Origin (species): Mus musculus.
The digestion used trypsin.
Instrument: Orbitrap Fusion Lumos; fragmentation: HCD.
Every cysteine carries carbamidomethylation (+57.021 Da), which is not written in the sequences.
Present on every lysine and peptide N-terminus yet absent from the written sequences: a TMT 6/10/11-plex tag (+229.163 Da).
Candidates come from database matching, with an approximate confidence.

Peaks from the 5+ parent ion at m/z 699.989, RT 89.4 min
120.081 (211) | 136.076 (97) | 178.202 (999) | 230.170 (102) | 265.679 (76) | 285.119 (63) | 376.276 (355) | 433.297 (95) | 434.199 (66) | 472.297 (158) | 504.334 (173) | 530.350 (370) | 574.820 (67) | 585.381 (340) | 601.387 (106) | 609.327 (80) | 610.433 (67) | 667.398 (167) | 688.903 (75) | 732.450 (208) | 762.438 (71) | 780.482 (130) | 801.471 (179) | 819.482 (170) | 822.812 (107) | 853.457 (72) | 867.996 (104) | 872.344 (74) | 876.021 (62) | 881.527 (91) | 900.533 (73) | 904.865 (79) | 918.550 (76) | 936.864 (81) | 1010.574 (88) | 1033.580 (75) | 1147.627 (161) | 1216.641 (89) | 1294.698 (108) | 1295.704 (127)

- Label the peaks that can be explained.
  120.081 [F immonium], 136.076 [Y immonium], 230.170 [tag ion], 376.276 [y1], 472.297 [b2], 504.334 [y2], 585.381 [b3], 667.398 [y3], 732.450 [b4], 780.482 [y4], 801.471 [b5-H2O], 819.482 [b5], 881.527 [y5], 900.533 [b6-H2O], 918.550 [b6], 1010.574 [y6], 1033.580 [b7], 1147.627 [b8], 1216.641 [b9-H2O], 1294.698 [y8], 1295.704 [y8+i]

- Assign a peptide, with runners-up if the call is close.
  ELLFSVDNSISQSIGGVILFHETLYQK, probability 0.99

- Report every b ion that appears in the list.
  b2, b3, b4, b5, b6, b7 and b8.